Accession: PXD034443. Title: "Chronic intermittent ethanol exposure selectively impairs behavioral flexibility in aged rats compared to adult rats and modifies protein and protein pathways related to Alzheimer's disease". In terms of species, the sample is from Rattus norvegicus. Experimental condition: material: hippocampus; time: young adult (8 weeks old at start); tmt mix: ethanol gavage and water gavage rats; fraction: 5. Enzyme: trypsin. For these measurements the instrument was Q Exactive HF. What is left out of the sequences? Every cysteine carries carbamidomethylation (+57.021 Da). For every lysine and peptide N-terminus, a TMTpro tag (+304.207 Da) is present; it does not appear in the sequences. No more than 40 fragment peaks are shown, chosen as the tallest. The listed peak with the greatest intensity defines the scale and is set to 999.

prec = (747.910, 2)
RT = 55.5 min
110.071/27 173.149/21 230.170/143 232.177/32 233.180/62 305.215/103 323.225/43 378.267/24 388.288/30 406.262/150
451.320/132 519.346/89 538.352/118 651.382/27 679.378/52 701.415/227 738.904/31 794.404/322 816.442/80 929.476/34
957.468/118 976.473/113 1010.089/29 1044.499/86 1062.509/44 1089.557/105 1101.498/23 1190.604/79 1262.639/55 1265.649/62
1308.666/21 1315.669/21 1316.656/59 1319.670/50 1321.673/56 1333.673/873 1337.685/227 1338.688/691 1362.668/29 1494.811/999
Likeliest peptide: TLCDYSK, 99%
Mods: only the fixed ones | Chemical formula: C53[13C]14H109N11[15N]4O20S | Monoisotopic mass: 1493.8045 Da | Backbone bonds with an ion: 6 of 6 | Order taken from the database: none
Peak annotations:
110.071/27 [unknown] 173.149/21 [unknown] 230.170/143 [unknown] 232.177/32 [unknown] 233.180/62 [unknown] 305.215/103 [whole tag] 323.225/43 [unknown] 378.267/24 [a_1] 388.288/30 [unknown] 406.262/150 [b_1]
451.320/132 [y_1] 519.346/89 [b_2] 538.352/118 [y_2] 651.382/27 [a_3] 679.378/52 [b_3] 701.415/227 [y_3] 738.904/31 [prec-H2O²⁺] 794.404/322 [b_4] 816.442/80 [y_4] 929.476/34 [a_5]
957.468/118 [b_5] 976.473/113 [y_5] 1010.089/29 [unknown] 1044.499/86 [b_6] 1062.509/44 [unknown] 1089.557/105 [y_6] 1101.498/23 [unknown] 1190.604/79 [unknown] 1262.639/55 [unknown] 1265.649/62 [unknown]
1308.666/21 [unknown] 1315.669/21 [unknown] 1316.656/59 [unknown] 1319.670/50 [unknown] 1321.673/56 [unknown] 1333.673/873 [unknown] 1337.685/227 [unknown] 1338.688/691 [unknown] 1362.668/29 [unknown] 1494.811/999 [prec]